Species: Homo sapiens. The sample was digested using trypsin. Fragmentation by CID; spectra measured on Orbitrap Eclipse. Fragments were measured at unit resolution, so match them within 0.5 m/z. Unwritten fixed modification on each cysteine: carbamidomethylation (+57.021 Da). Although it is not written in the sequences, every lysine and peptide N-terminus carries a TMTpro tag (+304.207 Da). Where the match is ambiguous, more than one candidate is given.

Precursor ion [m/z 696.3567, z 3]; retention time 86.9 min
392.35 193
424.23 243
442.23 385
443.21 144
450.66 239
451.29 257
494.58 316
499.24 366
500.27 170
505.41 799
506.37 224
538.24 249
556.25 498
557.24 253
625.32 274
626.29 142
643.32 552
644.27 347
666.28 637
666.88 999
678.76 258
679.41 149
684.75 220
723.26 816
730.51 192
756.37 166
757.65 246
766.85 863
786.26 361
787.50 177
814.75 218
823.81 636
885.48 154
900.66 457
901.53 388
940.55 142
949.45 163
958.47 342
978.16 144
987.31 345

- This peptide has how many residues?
  The peptide has 20 residues.

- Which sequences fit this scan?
  SLPGAGLSSQELSGGPGDGP 99%

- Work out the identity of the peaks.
  392.35 (b1+) | 424.23 (y5-H2O+) | 442.23 (y5+) | 443.21 (y5+ M+1) | 499.24 (y6+) | 505.41 (b2+) | 506.37 (b2+ M+1) | 538.24 (y7-H2O+) | 556.25 (y7+) | 625.32 (y8-H2O+) | 626.29 (y8-H2O+ M+1) | 643.32 (y8+) | 666.28 (b11++) | 723.26 (b12++) | 730.51 (b5+) | 756.37 (y9+) | 757.65 (b13-H2O++) | 766.85 (b13++) | 823.81 (b15++) | 885.48 (y10+) | 900.66 (b17++ or b7+) | 958.47 (b18++)

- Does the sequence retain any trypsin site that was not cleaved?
  No missed cleavages.

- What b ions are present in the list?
  b1, b2, b5, b11, b12, b13, b15 and b18.

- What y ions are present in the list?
  y5, y6, y7, y8, y9 and y10.

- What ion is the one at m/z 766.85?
  The annotation at m/z 766.85 is b13++, which stands for the first 13 residues (SLPGAGLSSQELS), charge 2+.